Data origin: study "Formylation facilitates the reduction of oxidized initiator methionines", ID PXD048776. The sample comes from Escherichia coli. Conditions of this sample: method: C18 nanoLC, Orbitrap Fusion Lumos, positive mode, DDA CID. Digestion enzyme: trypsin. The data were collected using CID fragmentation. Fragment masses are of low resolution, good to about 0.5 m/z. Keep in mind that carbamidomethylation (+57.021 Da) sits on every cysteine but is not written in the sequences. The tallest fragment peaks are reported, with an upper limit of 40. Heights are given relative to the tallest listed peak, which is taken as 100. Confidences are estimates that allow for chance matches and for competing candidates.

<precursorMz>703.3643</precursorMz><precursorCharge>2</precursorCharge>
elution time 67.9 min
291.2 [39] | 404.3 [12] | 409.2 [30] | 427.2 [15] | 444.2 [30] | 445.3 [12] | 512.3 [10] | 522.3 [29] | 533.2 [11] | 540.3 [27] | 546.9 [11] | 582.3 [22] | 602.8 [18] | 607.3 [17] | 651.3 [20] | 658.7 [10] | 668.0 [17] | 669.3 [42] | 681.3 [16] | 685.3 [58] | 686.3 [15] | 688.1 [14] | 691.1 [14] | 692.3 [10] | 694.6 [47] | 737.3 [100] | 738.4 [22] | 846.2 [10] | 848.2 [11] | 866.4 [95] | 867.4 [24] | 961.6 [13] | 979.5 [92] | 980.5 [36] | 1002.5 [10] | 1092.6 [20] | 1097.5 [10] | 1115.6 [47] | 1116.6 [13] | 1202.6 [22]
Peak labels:
291.2: y3 +SGK
404.3: y4 +I
533.2: y5 +E
737.3: y7 +GM[Oxidation]
866.4: y8 +E
979.5: y9 +L
1092.6: y10 +L
546.9: y10^2
582.3: y11^2 +A
427.2: b4
540.3: b5 +L
669.3: b6 +E
1002.5: b9 +GM[Oxidation]E
1115.6: b10 +I
1202.6: b11 +S
409.2: b4-18
522.3: b5-18
651.3: b6-18
1097.5: b10-18
512.3: a5
694.6: prec-18^2
738.4: y7+i
867.4: y8+i
980.5: y9+i
1116.6: b10+i
Potential peptides:
#1 ELALLEGM[Oxidation]EISGK, confident
Molecular formula: C60H104N14O22S | Calculated mass: 1404.7170 Da | Explained intensity: 75% | Bond coverage: 9 of 12 | Protein: Protein YdgA (ydgA, P77804) | Residues the ladder does not order: E1-L2, G7-M8, G12-K13